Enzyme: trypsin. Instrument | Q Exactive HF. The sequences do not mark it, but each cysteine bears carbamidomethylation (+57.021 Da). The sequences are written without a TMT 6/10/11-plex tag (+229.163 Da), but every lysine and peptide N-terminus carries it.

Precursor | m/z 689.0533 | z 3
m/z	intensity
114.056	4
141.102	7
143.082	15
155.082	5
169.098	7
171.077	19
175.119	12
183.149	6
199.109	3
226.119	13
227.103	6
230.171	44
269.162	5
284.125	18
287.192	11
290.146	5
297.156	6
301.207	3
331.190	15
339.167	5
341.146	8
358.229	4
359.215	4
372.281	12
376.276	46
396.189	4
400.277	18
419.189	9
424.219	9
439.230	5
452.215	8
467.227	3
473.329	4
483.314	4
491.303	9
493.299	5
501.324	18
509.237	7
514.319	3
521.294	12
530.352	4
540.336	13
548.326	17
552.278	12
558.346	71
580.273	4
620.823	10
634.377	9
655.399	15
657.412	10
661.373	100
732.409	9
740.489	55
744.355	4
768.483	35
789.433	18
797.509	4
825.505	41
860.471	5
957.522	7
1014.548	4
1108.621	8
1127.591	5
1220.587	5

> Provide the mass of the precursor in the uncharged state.
In daltons, 2064.138, from (m/z − 1.00728) × 3.

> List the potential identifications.
GLTGPIGP[Oxidation]P[Oxidation]GPAGAP[Oxidation]GDK
Confidence in the match: strong
Close rivals: none close

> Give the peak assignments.
| m/z | ion |
|---|---|
| 141.102 | internal PA-CO |
| 143.082 | internal GP[Oxidation]-CO |
| 155.082 | internal GP |
| 169.098 | internal PA |
| 171.077 | internal GP[Oxidation] |
| 199.109 | internal P[Oxidation]P[Oxidation]-CO |
| 226.119 | internal GPA |
| 227.103 | internal P[Oxidation]P[Oxidation] |
| 230.171 | tag ion |
| 284.125 | internal GP[Oxidation]P[Oxidation] |
| 287.192 | b1 |
| 297.156 | internal PAGA |
| 331.190 | y4^2+ |
| 339.167 | internal P[Oxidation]GPA |
| 341.146 | internal GP[Oxidation]P[Oxidation]G |
| 372.281 | a2 |
| 376.276 | y1 |
| 396.189 | internal P[Oxidation]GPAG |
| 400.277 | b2 |
| 452.215 | internal P[Oxidation]P[Oxidation]GPA |
| 467.227 | internal P[Oxidation]GPAGA |
| 473.329 | a3 |
| 483.314 | b3-H2O |
| 491.303 | y2 |
| 501.324 | b3 |
| 509.237 | internal P[Oxidation]P[Oxidation]GPAG |
| 530.352 | a4 |
| 540.336 | b4-H2O |
| 548.326 | y3 |
| 558.346 | b4 |
| 620.823 | y11^2+ |
| 655.399 | b5 |
| 661.373 | y4 |
| 732.409 | y5 |
| 740.489 | a6 |
| 768.483 | b6 |
| 789.433 | y6 |
| 797.509 | a7 |
| 825.505 | b7 |
| 860.471 | y7 |
| 957.522 | y8 |
| 1014.548 | y9 |
| 1108.621 | b10 |
| 1127.591 | y10 |